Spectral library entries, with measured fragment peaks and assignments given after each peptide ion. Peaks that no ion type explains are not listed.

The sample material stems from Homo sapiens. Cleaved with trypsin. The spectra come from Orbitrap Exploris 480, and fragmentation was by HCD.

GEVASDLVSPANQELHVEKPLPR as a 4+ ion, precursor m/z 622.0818
159.08 (52) = a2;
175.12 (28) = y1;
187.07 (68) = b2;
256.09 (15) = int ASD-H2O;
272.17 (12) = y2;
274.10 (31) = int ASD;
286.14 (37) = b3;
316.15 (20) = int SDL;
482.31 (27) = y4;
543.30 (43) = y14 3+;
610.41 (21) = y5;
730.41 (39) = y12 2+;
739.45 (21) = y6;
765.92 (30) = y13 2+;
814.45 (95) = y14 2+;
849.46 (18) = y15-NH3 2+;
857.97 (100) = y15 2+;
907.51 (20) = y16 2+;
975.59 (28) = y8;
1088.66 (16) = y9
Est. probability: 99%